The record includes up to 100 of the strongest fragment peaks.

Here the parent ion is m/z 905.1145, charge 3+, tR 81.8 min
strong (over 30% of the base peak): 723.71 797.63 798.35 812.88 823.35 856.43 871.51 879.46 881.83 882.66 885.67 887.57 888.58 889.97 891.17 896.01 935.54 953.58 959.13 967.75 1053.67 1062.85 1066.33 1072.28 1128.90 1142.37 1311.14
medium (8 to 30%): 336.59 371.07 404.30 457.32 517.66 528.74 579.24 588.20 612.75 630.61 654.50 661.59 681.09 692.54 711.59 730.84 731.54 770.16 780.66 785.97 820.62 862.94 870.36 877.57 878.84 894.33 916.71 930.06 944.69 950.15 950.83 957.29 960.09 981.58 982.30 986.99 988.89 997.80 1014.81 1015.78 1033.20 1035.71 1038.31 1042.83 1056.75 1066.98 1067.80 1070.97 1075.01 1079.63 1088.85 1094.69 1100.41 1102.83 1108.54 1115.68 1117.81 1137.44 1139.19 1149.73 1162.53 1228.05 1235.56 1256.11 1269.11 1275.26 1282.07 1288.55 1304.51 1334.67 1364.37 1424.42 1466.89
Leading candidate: YSLQSANASSLSSGQLKSPSLSQSQAS - 0.45
Measured neutral mass: 2712.322 Da
Peak identities: y13^2 681.09, b5 579.24, b16^2 798.35, b20^2 997.80, b25^2 1269.11

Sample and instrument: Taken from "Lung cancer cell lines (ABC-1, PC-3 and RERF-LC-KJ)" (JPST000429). Source organism: Homo sapiens. Experimental condition: strain: PC-3; material: cells; health: lung adenocarcinoma. Digestion: trypsin. Precursors were fragmented using CID; instrument: LTQ Orbitrap. Expect fragment mass errors of up to 0.5 m/z.